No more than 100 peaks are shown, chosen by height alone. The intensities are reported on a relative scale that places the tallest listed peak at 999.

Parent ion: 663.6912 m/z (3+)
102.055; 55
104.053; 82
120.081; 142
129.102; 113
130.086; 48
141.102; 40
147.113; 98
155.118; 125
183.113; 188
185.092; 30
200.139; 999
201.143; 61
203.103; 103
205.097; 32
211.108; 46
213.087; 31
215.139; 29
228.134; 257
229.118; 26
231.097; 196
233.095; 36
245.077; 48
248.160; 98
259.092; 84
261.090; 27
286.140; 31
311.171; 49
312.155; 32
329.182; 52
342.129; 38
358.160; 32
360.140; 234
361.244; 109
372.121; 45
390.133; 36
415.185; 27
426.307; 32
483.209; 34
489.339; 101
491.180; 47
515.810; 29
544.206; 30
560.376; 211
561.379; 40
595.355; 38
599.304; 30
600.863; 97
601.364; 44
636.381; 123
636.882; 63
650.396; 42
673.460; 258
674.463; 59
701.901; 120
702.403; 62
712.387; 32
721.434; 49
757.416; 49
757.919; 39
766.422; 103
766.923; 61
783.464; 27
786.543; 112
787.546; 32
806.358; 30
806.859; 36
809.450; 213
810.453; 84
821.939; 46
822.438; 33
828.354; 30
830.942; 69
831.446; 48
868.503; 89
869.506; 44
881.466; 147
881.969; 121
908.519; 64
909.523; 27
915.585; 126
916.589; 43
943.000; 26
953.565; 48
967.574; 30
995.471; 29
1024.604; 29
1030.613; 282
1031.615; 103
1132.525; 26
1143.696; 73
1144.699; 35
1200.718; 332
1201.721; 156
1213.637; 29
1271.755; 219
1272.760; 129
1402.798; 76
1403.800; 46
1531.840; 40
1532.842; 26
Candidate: NLTEEMAGLDEIIAKLTK
Reliability: near certain
Mods: none
Molecular formula: C86H149N21O30S
Mass error: +0.9 ppm
Bond coverage: 16 of 17
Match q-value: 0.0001
Precursor neutral mass: 1988.052 Da
Interpreted peaks:
| m/z | ion |
|---|---|
| 102.06 | Imm-E |
| 104.05 | Imm-M |
| 129.10 | y1-H2O+ |
| 130.09 | y1-NH3+ |
| 147.11 | y1+ |
| 200.14 | a2+ |
| 201.14 | a2+ M+1 |
| 203.10 | internal-TE-CO |
| 211.11 | b2-NH3+ |
| 213.09 | internal-TE-H2O |
| 215.14 | internal-LT |
| 228.13 | b2+ |
| 229.12 | internal-LD |
| 231.10 | internal-TE |
| 233.10 | internal-EM-CO |
| 245.08 | internal-DE |
| 248.16 | y2+ |
| 259.09 | internal-EE |
| 261.09 | internal-EM |
| 286.14 | internal-GLD |
| 311.17 | b3-H2O+ |
| 312.16 | b3-NH3+ |
| 329.18 | b3+ |
| 342.13 | internal-TEE-H2O |
| 358.16 | internal-LDE |
| 360.14 | internal-TEE |
| 361.24 | y3+ |
| 372.12 | internal-EEM-H2O |
| 390.13 | internal-EEM |
| 415.19 | internal-GLDE |
| 426.31 | internal-IIAK |
| 489.34 | y4+ |
| 491.18 | internal-TEEM |
| 515.81 | y9++ |
| 560.38 | y5+ |
| 561.38 | y5+ M+1 |
| 600.86 | y11++ |
| 601.36 | y11++ M+1 |
| 636.38 | y12++ |
| 636.88 | y12++ M+1 |
| 673.46 | y6+ |
| 674.46 | y6+ M+1 |
| 701.90 | y13++ |
| 702.40 | y13++ M+1 |
| 757.42 | y14-H2O++ |
| 757.92 | y14-H2O++ M+1 |
| 766.42 | y14++ |
| 766.92 | y14++ M+1 |
| 786.54 | y7+ |
| 787.55 | y7+ M+1 |
| 821.94 | y15-H2O++ |
| 822.44 | y15-H2O++ M+1 |
| 828.35 | b8-H2O+ |
| 830.94 | y15++ |
| 831.45 | y15++ M+1 |
| 881.47 | y16++ |
| 881.97 | y16++ M+1 |
| 915.59 | y8+ |
| 916.59 | y8+ M+1 |
| 1030.61 | y9+ |
| 1031.62 | y9+ M+1 |
| 1143.70 | y10+ |
| 1144.70 | y10+ M+1 |
| 1200.72 | y11+ |
| 1201.72 | y11+ M+1 |
| 1271.76 | y12+ |
| 1272.76 | y12+ M+1 |
| 1402.80 | y13+ |
| 1403.80 | y13+ M+1 |
| 1531.84 | y14+ |
| 1532.84 | y14+ M+1 |

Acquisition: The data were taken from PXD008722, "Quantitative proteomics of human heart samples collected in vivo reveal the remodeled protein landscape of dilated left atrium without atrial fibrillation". This one is from Homo sapiens. Sample details: material: right atrium biopsy; clinical group: mitral valve regurgitation; fraction: 5. Digested with trypsin. The instrument in this experiment was Q Exactive; ions were fragmented by HCD.